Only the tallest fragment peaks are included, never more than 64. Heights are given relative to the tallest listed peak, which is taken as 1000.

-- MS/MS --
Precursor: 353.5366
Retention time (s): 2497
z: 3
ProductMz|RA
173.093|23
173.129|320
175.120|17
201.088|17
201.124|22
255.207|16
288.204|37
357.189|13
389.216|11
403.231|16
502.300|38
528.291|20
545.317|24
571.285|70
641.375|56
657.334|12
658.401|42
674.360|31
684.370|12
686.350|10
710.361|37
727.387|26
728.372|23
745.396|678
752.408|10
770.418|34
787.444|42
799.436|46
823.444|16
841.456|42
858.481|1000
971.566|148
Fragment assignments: 288.204 is y2 +RL, 403.231 is y3 +D, 502.300 is y4 +V, 658.401 is y5 +R, 787.444 is y6 +E, 858.481 is y7 +A, 971.566 is y8 +L, 201.124 is b2 +SL, 641.375 is y5-NH3, 770.418 is y6-NH3, 841.456 is y7-NH3, 173.129 is a2, 173.093 is internal AE-CO, 201.088 is internal AE, 357.189 is internal AER
Top candidate: SLAERVDRL
Certainty: 0.99
Theoretical neutral mass: 1057.5880 Da
Share of listed intensity explained: 64%
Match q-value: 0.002
Taxon: Homo sapiens
Precursor neutral mass: 1057.588 Da
Order not shown by the fragments: R8-L9

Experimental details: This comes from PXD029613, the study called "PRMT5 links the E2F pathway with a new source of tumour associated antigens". Taxon: Homo sapiens. Sample details: strain: HCT116; material: colon cancer cells. The workflow contained no protease digestion step. For these measurements the instrument was Orbitrap Fusion Lumos.